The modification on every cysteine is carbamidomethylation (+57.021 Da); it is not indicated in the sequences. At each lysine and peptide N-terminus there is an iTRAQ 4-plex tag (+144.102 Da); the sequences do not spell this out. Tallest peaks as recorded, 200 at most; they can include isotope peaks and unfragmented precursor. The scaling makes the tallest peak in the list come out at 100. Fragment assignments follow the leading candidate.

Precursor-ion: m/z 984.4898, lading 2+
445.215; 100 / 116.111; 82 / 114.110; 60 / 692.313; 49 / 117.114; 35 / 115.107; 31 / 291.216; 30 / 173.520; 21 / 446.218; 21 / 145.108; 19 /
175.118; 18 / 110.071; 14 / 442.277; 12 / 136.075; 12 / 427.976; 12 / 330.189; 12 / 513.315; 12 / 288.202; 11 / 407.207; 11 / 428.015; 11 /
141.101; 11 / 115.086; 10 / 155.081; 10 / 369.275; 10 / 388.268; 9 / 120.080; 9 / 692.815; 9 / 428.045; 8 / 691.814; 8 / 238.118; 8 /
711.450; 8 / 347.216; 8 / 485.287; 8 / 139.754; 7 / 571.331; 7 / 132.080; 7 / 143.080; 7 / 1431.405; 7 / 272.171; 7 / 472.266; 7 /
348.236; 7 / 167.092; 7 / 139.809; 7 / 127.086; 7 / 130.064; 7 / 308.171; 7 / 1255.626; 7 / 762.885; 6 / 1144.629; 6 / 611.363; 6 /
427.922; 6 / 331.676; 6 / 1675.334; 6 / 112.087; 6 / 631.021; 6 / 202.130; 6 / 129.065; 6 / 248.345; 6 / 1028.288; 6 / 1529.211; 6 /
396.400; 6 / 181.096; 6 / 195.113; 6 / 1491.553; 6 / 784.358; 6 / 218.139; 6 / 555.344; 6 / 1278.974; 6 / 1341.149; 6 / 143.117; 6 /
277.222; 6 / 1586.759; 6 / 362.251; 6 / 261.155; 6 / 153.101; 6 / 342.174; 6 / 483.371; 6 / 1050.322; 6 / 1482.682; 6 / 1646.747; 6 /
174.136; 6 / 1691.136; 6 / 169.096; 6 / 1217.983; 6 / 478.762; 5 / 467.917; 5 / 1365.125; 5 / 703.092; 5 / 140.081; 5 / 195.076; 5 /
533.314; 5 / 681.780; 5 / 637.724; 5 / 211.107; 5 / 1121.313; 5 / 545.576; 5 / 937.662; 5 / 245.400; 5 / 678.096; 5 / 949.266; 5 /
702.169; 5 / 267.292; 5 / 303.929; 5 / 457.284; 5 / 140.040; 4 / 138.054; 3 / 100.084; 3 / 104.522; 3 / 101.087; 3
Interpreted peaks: 110.071: imm. H | 112.087: imm. R-NH3 | 114.110: reporter ion | 115.107: reporter ion | 116.111: reporter ion | 117.114: reporter ion | 145.108: intact tag | 174.136: a1 | 175.118: y1 | 202.130: b1 | 272.171: y2 | 330.189: b2 | 442.277: y4 | 445.215: b3 | 446.218: b3 13C | 513.315: y5 | 711.450: y7
Rank 1: GQDHCGIESEVVAGIPR
Match probability: 0.99
Theoretical neutral mass: 1966.9653 Da | Error: -0.1 ppm | Share of listed intensity explained: 40% | Species: Homo sapiens | Residues whose order the peaks leave open: H4-E10, G14-I15

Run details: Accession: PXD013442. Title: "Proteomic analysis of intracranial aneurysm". Species: Homo sapiens. Sample conditions: material: brain vessel tissue; groups in itraq mix: control and three intracranial aneurysm subgroups (pooled). The sample was digested using trypsin. Spectra from LTQ Orbitrap, fragmentation method HCD.